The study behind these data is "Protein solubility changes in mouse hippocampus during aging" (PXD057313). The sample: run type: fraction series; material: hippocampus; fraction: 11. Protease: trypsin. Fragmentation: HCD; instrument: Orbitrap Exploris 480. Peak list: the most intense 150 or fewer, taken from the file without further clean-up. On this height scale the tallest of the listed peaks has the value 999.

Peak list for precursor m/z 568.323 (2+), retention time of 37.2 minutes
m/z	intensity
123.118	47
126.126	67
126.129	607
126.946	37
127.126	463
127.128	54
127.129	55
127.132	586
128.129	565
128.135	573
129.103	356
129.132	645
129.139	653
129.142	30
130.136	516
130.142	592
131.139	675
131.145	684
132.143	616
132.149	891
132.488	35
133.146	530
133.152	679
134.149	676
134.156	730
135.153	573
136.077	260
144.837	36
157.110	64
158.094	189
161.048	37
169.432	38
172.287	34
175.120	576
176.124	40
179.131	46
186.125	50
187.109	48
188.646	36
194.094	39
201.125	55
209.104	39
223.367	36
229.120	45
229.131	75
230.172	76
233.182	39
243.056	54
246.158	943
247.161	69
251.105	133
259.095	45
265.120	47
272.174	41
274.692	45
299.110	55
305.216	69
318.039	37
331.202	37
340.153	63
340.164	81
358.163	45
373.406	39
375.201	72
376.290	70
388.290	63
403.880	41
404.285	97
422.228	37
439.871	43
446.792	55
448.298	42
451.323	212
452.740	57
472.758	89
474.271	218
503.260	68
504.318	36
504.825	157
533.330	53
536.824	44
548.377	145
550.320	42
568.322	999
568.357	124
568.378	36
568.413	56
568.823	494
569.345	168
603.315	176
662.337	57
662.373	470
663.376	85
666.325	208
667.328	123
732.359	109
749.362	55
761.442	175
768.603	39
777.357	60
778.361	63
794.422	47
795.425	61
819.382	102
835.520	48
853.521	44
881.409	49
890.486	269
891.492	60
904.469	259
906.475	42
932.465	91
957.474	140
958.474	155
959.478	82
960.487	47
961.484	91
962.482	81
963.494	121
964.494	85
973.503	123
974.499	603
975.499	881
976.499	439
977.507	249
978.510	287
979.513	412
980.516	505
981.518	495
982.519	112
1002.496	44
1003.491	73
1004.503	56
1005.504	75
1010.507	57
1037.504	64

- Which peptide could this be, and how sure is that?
  (+304.21)-VEEVEAR [98%]

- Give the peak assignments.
  reporter ion 126.13
reporter ion 126.13
reporter ion 127.13
reporter ion 127.13
reporter ion 127.13
reporter ion 127.13
reporter ion 128.13
reporter ion 128.14
reporter ion 129.13
reporter ion 129.14
reporter ion 129.14
reporter ion 130.14
reporter ion 130.14
reporter ion 131.14
reporter ion 131.15
reporter ion 132.14
reporter ion 132.15
reporter ion 133.15
reporter ion 133.15
reporter ion 134.15
reporter ion 134.16
reporter ion 135.15
y1-H2O 157.11
y1-NH3 158.09
y1 175.12
y1 iso1 176.12
y2-NH3 229.13
y2 246.16
y2 iso1 247.16
tag ion 305.22
internal EEV-H2O 340.15
internal EEV 358.16
y3 375.20
a1 376.29
b1 404.29
y4 474.27
b2 533.33
precursor 2+ 568.32
y5 603.32
b3 662.37
b3 iso1 663.38
y6 732.36
b4 761.44
b5 890.49
b5 iso1 891.49